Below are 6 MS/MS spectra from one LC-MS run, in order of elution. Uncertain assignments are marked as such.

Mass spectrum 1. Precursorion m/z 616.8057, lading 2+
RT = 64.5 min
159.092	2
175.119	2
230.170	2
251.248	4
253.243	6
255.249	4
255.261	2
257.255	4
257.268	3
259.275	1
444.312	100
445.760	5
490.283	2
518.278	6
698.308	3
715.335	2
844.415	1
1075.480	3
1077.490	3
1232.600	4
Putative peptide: [TMT6plex]-GSGSPPC[Carbamidomethyl]WR (leaning)
Fragment matches:
| m/z | ion |
|---|---|
| 159.092 | immonium W |
| 175.119 | y1 |
| 230.170 | intact tag |
| 490.283 | a4 |
| 518.278 | b4 |
| 698.308 | y5-NH3 |
| 715.335 | y5 |
| 1232.600 | parent |

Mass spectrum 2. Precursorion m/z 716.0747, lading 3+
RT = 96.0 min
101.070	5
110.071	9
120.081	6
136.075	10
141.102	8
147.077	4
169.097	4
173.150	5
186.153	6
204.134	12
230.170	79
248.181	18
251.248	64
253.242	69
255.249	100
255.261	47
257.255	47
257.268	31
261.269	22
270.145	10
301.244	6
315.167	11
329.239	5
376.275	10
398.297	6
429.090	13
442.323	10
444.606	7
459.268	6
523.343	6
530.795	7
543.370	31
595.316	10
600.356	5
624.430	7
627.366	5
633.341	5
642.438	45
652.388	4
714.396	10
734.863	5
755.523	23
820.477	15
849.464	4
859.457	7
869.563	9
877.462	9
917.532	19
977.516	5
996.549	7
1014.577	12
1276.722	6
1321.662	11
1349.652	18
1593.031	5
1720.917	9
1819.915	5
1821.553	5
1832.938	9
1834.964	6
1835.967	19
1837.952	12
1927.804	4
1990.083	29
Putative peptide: [TMT6plex]-PVSNSYVRPPPAEFK[TMT6plex] (fairly confident)
Molecular formula: C94[13C]8H158N22[15N]2O26; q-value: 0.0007
Fragment matches:
| m/z | ion |
|---|---|
| 120.081 | immonium F |
| 136.075 | immonium Y |
| 230.170 | intact tag |
| 376.275 | y1 |
| 398.297 | a2 |
| 459.268 | y6^2+ |
| 523.343 | y2 |
| 627.366 | b4 |
| 652.388 | y3 |
| 714.396 | b5 |
| 820.477 | y5 |
| 849.464 | a6 |
| 859.457 | b6-H2O |
| 877.462 | b6 |
| 917.532 | y6 |
| 1014.577 | y7 |
| 1720.917 | y13 |

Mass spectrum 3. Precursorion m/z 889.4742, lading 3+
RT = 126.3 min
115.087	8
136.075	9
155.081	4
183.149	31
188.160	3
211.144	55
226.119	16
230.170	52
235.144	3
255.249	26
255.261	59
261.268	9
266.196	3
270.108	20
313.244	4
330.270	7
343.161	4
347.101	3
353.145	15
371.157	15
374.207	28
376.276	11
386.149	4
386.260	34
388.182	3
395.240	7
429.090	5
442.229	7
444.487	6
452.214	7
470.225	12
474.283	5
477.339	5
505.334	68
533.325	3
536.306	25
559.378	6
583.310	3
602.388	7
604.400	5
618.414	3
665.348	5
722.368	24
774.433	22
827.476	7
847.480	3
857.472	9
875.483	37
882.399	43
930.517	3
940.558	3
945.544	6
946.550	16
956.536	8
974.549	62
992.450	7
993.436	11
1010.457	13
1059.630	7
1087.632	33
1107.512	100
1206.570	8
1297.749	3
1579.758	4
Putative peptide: FK[TMT6plex]PGDTVIPLYVPQC[Carbamidomethyl]GEC[Carbamidomethyl]K[TMT6plex] (confident)
Molecular formula: C115[13C]8H194N26[15N]2O33S2; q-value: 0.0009
Fragment matches:
| m/z | ion |
|---|---|
| 136.075 | immonium Y |
| 155.081 | int PG |
| 183.149 | int IP-CO |
| 211.144 | int IP |
| 226.119 | int PQ |
| 230.170 | intact tag |
| 270.108 | int PGD |
| 347.101 | int C[Carbamidomethyl]GE |
| 371.157 | int PGDT |
| 374.207 | int PLY |
| 376.276 | y1 |
| 386.149 | int PQC[Carbamidomethyl] |
| 470.225 | int PGDTV |
| 477.339 | a2 |
| 505.334 | b2 |
| 536.306 | y2 |
| 583.310 | int PGDTVI |
| 602.388 | b3 |
| 665.348 | y3 |
| 722.368 | y4 |
| 774.433 | b5 |
| 847.480 | a6 |
| 857.472 | b6-H2O |
| 875.483 | b6 |
| 882.399 | y5 |
| 946.550 | a7 |
| 956.536 | b7-H2O |
| 974.549 | b7 |
| 992.450 | y6-H2O |
| 993.436 | y6-NH3 |
| 1010.457 | y6 |
| 1087.632 | b8 |
| 1107.512 | y7 |
| 1206.570 | y8 |

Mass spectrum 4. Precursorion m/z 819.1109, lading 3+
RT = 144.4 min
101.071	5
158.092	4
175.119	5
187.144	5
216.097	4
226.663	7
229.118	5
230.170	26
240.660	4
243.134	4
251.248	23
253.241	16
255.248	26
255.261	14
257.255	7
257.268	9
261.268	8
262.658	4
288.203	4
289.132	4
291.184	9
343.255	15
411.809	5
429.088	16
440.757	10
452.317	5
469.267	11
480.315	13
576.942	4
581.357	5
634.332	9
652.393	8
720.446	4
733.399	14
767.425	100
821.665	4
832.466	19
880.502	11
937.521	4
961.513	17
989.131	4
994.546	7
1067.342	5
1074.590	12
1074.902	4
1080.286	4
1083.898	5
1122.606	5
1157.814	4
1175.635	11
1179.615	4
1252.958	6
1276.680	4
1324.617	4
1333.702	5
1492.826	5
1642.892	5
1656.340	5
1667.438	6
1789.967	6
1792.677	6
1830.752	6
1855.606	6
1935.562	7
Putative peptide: [TMT6plex]-LHTADLGGQGTTLEVVQSIMR (confident)
Molecular formula: C102[13C]4H180N29[15N]O34S; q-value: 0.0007
Fragment matches:
| m/z | ion |
|---|---|
| 101.071 | immonium Q |
| 158.092 | y1-NH3 |
| 175.119 | y1 |
| 216.097 | int QS |
| 229.118 | int DL |
| 230.170 | intact tag |
| 240.660 | b2^2+ |
| 243.134 | int LE |
| 289.132 | y2-NH3 |
| 291.184 | b3^2+ |
| 343.255 | b1 |
| 440.757 | b6^2+ |
| 452.317 | a2 |
| 469.267 | b7^2+ |
| 480.315 | b2 |
| 581.357 | b3 |
| 634.332 | y5 |
| 652.393 | b4 |
| 733.399 | y6 |
| 767.425 | b5 |
| 832.466 | y7 |
| 880.502 | b6 |
| 937.521 | b7 |
| 961.513 | y8 |
| 994.546 | b8 |
| 1074.590 | y9 |
| 1122.606 | b9 |
| 1175.635 | y10 |
| 1179.615 | b10 |
| 1276.680 | y11 |
| 1333.702 | y12 |

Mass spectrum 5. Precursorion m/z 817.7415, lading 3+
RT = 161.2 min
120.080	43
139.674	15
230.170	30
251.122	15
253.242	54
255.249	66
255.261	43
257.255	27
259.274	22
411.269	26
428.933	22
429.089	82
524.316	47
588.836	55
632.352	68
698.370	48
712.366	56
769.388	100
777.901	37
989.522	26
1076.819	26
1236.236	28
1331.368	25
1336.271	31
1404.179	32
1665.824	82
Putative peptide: [TMT6plex]-FK[TMT6plex]SPEESC[Carbamidomethyl]NQLTQFMF (fairly confident)
Molecular formula: C104[13C]8H169N23[15N]2O32S2; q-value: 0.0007
Fragment matches:
| m/z | ion |
|---|---|
| 120.080 | immonium F |
| 230.170 | intact tag |
| 411.269 | b3^2+ |
| 524.316 | b5^2+ |
| 588.836 | b6^2+ |
| 632.352 | b7^2+ |
| 712.366 | b8^2+ |
| 769.388 | b9^2+ |
| 1665.824 | b10 |

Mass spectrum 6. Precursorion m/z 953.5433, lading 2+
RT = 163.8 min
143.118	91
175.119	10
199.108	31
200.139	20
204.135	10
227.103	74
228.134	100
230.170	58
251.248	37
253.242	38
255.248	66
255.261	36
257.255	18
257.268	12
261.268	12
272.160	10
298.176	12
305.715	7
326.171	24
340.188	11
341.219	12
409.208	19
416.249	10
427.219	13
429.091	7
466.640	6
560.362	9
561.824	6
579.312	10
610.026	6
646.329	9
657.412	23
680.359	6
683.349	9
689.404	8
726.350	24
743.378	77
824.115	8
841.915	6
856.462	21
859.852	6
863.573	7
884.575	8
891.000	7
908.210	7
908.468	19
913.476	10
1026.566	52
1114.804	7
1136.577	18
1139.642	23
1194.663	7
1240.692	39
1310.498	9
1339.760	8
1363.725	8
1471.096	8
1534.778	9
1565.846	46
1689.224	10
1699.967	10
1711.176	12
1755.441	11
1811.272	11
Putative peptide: [TMT6plex]-WYTIDLDLPPSK[TMT6plex] (leaning)
Fragment matches:
| m/z | ion |
|---|---|
| 230.170 | intact tag |
| 416.249 | b1 |
| 560.362 | y3 |
| 579.312 | b2 |
| 657.412 | y4 |
| 680.359 | b3 |
| 908.468 | b5 |
| 1136.577 | b7 |

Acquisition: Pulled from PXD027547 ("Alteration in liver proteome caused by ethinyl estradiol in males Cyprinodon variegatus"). In terms of species, the sample is from Cyprinodon variegatus. The study asks how the synthetic estrogen ethinyl estradiol changes the liver proteome of adult male sheepshead minnow. Fish were exposed to 100 ng/L ethinyl estradiol or a DMSO solvent control for 7 days. Five pools per treatment, each of three fish, were labelled in one TMT10-plex set and split into 8 fractions. Sample details: run type: fraction series; material: liver; sex: male; TMT mix: 5 ethinyl estradiol 100 ng/L pools and 5 solvent control (DMSO) pools; time: 7 days exposure. The protease used was trypsin. The measurements were made on LTQ Orbitrap Elite.